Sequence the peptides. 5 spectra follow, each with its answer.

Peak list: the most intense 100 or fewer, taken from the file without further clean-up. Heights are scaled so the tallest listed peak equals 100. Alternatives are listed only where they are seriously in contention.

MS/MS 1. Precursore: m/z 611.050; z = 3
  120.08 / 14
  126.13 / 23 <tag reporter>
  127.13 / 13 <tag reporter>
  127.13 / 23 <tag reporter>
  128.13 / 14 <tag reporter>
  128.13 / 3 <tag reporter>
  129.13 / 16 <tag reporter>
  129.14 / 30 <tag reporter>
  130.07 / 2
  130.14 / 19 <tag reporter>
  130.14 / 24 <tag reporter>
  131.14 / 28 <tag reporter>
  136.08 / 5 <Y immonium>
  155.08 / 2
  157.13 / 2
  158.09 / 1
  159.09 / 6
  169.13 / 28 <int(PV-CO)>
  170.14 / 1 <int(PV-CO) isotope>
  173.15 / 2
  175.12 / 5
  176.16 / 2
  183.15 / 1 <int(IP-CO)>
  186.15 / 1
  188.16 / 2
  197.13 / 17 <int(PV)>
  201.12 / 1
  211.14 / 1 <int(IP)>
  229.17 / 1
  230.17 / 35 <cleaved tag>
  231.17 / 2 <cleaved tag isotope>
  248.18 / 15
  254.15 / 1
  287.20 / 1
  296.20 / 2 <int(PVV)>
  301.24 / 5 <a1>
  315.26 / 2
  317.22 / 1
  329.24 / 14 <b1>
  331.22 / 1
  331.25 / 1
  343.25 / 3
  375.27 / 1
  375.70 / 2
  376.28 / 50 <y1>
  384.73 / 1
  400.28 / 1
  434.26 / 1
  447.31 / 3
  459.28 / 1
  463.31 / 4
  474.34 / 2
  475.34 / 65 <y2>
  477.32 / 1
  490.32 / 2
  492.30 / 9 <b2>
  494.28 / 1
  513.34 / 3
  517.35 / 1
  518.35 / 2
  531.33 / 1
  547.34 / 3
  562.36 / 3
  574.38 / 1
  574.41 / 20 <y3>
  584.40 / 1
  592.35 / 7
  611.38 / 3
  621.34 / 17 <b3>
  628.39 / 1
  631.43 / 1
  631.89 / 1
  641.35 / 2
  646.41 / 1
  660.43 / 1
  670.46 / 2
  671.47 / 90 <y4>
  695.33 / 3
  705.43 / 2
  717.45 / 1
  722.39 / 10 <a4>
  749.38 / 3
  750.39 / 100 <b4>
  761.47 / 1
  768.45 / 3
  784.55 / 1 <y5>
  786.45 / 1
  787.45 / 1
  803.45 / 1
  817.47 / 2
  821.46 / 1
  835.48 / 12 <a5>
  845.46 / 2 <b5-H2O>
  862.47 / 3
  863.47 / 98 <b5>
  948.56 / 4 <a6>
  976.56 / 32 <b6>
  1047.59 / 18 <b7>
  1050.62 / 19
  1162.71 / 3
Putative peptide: [+229.1629]-VYEELLAIPVVK[+229.1629]
How sure: firm
Modified residues: a TMT 6/10/11-plex tag on the N-terminus and a TMT 6/10/11-plex tag on K12
Formula: C82[13C]8H149N15[15N]2O22
Backbone bonds with an ion: 11 of 11
Stretches of unproven order: none

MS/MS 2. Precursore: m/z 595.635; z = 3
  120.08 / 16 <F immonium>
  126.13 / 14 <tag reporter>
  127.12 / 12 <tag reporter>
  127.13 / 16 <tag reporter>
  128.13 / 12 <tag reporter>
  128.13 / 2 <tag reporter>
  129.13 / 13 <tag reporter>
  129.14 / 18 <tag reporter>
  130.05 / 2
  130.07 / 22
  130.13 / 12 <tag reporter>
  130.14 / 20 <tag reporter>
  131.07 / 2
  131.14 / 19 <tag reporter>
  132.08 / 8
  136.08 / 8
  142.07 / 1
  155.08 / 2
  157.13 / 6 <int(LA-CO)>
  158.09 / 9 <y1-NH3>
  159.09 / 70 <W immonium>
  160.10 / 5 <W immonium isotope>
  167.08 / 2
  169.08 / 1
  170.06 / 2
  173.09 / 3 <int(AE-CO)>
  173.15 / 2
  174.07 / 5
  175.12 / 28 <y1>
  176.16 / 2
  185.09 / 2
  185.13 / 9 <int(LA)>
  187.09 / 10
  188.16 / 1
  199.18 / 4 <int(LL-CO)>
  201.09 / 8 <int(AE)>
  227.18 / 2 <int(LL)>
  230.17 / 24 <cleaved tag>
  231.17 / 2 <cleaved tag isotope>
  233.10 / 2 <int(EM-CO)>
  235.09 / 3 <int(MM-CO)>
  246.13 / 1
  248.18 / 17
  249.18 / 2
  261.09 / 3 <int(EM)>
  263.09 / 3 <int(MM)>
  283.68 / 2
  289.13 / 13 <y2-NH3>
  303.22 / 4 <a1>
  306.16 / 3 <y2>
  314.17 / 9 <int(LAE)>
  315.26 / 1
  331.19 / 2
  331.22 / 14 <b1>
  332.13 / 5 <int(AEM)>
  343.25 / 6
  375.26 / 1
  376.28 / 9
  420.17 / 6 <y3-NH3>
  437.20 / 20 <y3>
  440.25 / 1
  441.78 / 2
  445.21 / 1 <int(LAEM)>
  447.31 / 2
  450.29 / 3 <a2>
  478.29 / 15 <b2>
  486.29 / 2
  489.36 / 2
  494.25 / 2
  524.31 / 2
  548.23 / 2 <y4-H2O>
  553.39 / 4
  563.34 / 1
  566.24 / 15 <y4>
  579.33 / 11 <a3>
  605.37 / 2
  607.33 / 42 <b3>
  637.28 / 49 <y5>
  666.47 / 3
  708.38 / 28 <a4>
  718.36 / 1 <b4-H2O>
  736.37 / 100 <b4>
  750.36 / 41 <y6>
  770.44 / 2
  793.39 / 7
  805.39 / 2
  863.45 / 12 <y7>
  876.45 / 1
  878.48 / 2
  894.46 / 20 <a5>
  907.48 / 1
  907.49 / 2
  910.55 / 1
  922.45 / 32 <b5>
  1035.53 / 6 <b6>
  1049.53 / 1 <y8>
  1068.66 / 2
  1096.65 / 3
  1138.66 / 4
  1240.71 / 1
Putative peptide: [+229.1629]-TFEEWLLAEMMR
How sure: firm
Modified residues: a TMT 6/10/11-plex tag on the N-terminus
Formula: C78[13C]4H126N17[15N]O22S2
Backbone bonds with an ion: 11 of 11
Stretches of unproven order: none

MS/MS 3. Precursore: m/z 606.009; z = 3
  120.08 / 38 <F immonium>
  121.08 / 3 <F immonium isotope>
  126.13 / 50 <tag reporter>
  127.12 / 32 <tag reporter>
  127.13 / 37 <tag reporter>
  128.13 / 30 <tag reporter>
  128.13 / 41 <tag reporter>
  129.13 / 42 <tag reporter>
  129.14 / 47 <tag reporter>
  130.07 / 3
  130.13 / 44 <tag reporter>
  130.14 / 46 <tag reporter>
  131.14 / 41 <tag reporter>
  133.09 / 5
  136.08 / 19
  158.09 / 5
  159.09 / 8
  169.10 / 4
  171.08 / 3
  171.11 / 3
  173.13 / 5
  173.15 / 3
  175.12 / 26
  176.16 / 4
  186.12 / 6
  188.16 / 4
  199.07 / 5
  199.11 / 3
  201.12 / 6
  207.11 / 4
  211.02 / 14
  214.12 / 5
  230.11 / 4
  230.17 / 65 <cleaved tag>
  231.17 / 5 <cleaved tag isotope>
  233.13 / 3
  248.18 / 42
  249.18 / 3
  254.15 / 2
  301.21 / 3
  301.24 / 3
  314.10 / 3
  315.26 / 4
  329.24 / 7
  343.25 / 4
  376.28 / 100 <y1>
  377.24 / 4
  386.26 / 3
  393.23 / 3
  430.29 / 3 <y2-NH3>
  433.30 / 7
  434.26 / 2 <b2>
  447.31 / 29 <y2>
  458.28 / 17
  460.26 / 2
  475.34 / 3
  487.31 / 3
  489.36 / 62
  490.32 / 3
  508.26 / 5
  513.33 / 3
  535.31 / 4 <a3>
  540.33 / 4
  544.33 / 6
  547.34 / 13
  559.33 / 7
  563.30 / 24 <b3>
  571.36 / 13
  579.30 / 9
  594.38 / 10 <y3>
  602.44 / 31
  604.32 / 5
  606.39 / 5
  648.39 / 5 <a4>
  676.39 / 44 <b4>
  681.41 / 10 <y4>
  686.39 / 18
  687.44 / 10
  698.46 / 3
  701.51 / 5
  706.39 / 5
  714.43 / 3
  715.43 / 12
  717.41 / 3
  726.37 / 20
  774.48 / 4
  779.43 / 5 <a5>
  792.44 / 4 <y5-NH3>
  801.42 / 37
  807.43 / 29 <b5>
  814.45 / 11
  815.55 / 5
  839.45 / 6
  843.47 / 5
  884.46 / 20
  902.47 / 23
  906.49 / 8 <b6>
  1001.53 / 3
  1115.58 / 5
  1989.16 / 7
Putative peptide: [+229.1629]-GFELMVTQSFAK[+229.1629]
How sure: firm
Modified residues: a TMT 6/10/11-plex tag on the N-terminus and a TMT 6/10/11-plex tag on K12
Formula: C78[13C]8H136N16[15N]2O22S
Backbone bonds with an ion: 9 of 11
Stretches of unproven order: G1-F2, T7-Q8

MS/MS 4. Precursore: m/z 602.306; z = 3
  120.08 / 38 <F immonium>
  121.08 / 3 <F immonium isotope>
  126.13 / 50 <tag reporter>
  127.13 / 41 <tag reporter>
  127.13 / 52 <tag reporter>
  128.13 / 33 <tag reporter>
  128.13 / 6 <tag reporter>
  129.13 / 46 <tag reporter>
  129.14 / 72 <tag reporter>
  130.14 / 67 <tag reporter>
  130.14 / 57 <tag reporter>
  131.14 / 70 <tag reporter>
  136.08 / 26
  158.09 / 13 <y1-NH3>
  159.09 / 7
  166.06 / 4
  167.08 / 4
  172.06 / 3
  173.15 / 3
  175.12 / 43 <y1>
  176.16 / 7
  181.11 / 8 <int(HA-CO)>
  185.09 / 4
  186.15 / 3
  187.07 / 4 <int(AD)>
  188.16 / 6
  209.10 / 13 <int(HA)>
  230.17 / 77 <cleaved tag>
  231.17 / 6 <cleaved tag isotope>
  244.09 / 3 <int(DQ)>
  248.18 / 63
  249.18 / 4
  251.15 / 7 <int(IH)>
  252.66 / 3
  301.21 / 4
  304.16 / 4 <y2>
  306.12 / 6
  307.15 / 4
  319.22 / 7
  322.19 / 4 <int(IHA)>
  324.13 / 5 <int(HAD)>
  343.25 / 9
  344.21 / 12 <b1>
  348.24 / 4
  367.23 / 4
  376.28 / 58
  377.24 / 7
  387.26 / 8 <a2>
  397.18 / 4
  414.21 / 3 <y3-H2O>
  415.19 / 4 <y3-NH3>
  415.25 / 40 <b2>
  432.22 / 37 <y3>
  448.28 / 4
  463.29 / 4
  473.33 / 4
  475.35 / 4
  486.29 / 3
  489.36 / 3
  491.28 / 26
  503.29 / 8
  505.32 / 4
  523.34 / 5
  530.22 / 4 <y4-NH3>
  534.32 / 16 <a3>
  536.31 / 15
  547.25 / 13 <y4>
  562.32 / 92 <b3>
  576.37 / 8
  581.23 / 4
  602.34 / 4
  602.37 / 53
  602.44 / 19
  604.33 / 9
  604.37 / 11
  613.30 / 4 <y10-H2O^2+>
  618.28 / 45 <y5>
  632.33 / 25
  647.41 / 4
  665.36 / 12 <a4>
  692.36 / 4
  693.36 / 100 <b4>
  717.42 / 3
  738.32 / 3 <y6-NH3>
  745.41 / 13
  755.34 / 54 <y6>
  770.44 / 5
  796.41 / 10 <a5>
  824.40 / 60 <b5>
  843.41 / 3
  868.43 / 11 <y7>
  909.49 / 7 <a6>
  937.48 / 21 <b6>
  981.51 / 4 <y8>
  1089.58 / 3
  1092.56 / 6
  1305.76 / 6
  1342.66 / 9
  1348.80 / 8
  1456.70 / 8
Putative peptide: [+229.1629]-NAFMMLIHADQER
How sure: firm
Modified residues: a TMT 6/10/11-plex tag on the N-terminus
Formula: C75[13C]4H126N21[15N]O22S2
Backbone bonds with an ion: 12 of 12
Stretches of unproven order: none

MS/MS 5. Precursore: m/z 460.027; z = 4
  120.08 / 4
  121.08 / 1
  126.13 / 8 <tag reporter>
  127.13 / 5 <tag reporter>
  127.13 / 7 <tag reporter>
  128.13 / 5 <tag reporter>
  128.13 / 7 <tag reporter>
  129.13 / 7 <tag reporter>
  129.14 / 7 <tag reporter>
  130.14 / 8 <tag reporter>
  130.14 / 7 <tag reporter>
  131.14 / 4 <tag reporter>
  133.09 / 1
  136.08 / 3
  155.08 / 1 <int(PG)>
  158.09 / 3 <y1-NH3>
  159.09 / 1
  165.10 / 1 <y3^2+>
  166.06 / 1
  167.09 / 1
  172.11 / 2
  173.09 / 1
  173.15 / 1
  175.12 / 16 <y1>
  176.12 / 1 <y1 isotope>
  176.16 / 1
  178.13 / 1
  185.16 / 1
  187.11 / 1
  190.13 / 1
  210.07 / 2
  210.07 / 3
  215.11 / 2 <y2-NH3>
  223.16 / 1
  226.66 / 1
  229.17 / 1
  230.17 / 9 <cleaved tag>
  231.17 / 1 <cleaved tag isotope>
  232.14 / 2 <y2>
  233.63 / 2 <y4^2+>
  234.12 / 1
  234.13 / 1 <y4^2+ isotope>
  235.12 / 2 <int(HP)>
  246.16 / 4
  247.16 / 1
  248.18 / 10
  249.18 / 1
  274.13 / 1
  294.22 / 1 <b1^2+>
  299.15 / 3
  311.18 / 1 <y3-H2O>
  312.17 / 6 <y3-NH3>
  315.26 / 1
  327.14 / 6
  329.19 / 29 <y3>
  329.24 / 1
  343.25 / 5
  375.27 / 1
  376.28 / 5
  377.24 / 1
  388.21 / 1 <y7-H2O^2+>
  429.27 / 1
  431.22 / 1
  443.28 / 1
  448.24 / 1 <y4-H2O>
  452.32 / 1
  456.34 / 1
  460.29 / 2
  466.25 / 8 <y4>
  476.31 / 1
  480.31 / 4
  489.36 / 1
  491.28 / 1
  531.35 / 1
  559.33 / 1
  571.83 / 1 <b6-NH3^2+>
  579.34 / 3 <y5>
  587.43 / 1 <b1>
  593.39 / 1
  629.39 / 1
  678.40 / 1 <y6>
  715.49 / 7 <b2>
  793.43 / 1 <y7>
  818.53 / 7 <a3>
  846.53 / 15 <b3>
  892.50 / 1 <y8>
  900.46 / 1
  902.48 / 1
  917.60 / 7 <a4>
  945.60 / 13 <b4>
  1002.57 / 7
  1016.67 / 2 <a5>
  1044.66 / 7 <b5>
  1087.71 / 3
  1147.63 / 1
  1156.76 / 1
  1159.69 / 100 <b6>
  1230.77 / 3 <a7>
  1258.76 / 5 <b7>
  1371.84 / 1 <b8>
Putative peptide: [+229.1629]-K[+229.1629]QMVVDVLHPGR
How sure: firm
Modified residues: a TMT 6/10/11-plex tag on the N-terminus and a TMT 6/10/11-plex tag on K1
Formula: C76[13C]8H143N21[15N]2O20S
Backbone bonds with an ion: 11 of 11
Stretches of unproven order: none

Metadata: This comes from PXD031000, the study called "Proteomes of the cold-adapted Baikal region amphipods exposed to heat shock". Experimental condition: organism: Eulimnogammarus cyaneus; material: whole body; mixed conditions: heat shock (24.6 °C, 24 h), control 6 °C before and after exposition, pooled reference. The peptides result from digestion with trypsin. Mass spectrometer: Q Exactive. Fragment peaks have been charge-reduced to 1+ wherever their charge could be determined.